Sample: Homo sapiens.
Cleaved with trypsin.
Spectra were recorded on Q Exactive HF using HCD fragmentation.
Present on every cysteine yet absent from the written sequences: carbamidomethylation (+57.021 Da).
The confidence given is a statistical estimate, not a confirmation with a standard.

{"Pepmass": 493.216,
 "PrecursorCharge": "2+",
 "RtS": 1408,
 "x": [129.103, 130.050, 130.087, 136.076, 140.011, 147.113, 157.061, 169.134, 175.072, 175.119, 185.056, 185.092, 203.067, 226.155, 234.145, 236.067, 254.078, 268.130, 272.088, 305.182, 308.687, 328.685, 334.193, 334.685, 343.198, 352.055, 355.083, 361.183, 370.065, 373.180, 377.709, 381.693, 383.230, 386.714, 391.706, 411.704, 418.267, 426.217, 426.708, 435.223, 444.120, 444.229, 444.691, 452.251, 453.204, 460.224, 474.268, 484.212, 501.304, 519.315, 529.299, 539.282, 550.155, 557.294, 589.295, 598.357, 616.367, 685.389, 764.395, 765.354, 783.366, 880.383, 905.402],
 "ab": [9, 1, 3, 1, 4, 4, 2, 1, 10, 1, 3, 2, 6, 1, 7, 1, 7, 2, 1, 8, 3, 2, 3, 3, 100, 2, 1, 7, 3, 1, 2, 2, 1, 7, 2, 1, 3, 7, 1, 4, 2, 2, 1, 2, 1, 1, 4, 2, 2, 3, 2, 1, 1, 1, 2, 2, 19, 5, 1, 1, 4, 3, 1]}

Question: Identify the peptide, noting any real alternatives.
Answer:
- DSS(+79.97)PTLASK (confidence 0.99)

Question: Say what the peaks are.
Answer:
| m/z | ion |
|---|---|
| 129.103 | y1-H2O |
| 130.087 | y1-NH3 |
| 147.113 | y1 |
| 175.072 | a2 |
| 185.056 | b2-H2O |
| 203.067 | b2 |
| 234.145 | y2 |
| 272.088 | b3-H3PO4 |
| 305.182 | y3 |
| 308.687 | y6++ |
| 343.198 | y7-H3PO4++ |
| 352.055 | b3-H2O |
| 370.065 | b3 |
| 383.230 | int PTLA |
| 386.714 | y8-H3PO4++ |
| 418.267 | y4 |
| 444.229 | p-H3PO4++ |
| 484.212 | p-H2O++ |
| 501.304 | y5-H2O |
| 519.315 | y5 |
| 550.155 | b5-H2O |
| 598.357 | y6-H2O |
| 616.367 | y6 |
| 685.389 | y7-H3PO4 |
| 765.354 | y7-H2O |
| 783.366 | y7 |

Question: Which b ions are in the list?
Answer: b2 and b3.

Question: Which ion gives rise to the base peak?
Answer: That peak, m/z 343.198, is y7-H3PO4++: the last 7 residues (SPTLASK), charge 2+ after loss of phosphoric acid.

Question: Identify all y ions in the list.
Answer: y1, y2, y3, y4, y5, y6 and y7.